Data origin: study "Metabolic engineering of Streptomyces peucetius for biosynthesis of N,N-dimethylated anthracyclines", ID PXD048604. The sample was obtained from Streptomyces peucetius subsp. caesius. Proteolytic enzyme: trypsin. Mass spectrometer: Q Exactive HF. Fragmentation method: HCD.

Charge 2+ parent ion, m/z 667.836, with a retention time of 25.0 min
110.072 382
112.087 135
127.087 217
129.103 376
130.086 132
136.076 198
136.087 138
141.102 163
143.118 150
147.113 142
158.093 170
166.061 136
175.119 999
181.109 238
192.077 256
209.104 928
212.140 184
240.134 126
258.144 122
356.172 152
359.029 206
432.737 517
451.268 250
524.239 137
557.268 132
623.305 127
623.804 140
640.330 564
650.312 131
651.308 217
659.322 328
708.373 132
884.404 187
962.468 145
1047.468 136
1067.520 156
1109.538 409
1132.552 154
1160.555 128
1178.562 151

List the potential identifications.
AHFDRQEYLR
Posterior probability: 99%

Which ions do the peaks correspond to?
110.072 = H immonium; 112.087 = R-NH3 immonium; 136.076 = Y immonium; 158.093 = y1-NH3; 175.119 = y1; 181.109 = a2; 209.104 = b2; 356.172 = b3; 432.737 = y6 2+; 451.268 = y3; 524.239 = b8 2+; 623.305 = y9-H2O 2+; 623.804 = y9-NH3 2+; 659.322 = precursor-NH3 2+; 708.373 = y5; 884.404 = b7; 962.468 = y7-NH3; 1047.468 = b8; 1109.538 = y8-NH3; 1132.552 = a9; 1160.555 = b9

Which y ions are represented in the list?
y1, y3, y5 and y6.

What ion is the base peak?
It is y1 at m/z 175.119: the last residue (R), charge 1+.

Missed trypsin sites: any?
Yes, 1; the enzyme did not cut after R5.